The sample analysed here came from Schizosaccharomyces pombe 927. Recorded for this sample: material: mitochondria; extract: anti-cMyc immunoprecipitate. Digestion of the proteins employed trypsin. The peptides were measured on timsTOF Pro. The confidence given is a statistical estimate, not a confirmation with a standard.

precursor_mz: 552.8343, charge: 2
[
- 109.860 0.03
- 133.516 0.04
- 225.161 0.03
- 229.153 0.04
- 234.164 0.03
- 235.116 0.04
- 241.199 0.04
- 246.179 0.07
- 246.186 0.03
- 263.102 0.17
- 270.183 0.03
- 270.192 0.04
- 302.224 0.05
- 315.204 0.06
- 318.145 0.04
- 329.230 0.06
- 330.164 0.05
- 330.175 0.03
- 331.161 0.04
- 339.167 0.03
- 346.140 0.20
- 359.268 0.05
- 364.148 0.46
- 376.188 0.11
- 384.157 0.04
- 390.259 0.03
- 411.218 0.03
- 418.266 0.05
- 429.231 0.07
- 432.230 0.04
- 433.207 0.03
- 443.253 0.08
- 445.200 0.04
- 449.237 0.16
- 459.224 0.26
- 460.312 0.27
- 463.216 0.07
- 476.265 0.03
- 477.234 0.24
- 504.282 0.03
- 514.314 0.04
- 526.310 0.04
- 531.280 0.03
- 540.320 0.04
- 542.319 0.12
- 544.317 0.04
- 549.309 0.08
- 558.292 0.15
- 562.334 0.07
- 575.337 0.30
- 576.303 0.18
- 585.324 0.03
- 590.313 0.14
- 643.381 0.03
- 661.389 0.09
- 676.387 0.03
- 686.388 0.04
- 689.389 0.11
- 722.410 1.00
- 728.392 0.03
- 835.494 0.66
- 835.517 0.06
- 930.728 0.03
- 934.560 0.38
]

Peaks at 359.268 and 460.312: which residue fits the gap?
Spacing 101.044 -> threonine (T), residue mass 101.048.

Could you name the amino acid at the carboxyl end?
That is lysine (K).

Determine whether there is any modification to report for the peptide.
None to report.

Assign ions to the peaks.
y2-NH3+ = 229.15, y2+ = 246.18, int FD = 263.10, b3+ = 270.18, int DTL = 330.16, int FDT-H2O = 346.14, y3+ = 359.27, int FDT = 364.15, int LFD = 376.19, y4+ = 460.31, int LFDT = 477.23, prec-NH3++ = 544.32, y5+ = 575.34, y6+ = 722.41, b7-H2O+ = 728.39, y7+ = 835.49, y8+ = 934.56

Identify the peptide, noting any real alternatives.
GIVLFDTLVK
Match confidence: 99%

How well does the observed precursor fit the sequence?
With a calculated m/z of 552.8368, the error comes to -4.5 ppm.